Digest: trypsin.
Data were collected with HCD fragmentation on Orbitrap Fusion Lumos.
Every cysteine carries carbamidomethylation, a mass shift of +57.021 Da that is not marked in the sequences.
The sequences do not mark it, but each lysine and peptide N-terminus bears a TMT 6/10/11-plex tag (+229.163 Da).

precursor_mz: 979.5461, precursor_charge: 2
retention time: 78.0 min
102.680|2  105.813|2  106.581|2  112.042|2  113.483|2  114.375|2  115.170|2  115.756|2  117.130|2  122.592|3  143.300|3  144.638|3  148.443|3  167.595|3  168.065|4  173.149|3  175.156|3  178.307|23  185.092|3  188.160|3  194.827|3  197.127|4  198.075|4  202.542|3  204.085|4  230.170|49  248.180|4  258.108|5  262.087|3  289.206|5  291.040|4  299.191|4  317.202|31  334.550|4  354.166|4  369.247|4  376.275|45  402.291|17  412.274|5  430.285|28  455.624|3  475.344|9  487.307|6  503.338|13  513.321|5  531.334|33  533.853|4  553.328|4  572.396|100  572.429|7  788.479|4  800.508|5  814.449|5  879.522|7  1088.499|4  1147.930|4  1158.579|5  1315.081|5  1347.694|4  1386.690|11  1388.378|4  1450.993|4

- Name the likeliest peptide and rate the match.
  SLTPEGSQELDPVK (high)

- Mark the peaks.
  {"197.127": "int PV", "230.170": "whole tag", "258.108": "int QE", "289.206": "a1", "317.202": "b1", "376.275": "y1", "402.291": "a2", "412.274": "b2-H2O", "430.285": "b2", "475.344": "y2", "503.338": "a3", "513.321": "b3-H2O", "531.334": "b3", "572.396": "y3", "800.508": "y5", "814.449": "b6", "1158.579": "b9", "1386.690": "b11"}

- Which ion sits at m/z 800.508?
  The peak at m/z 800.508 is y5: the last 5 residues (LDPVK), charge 1+.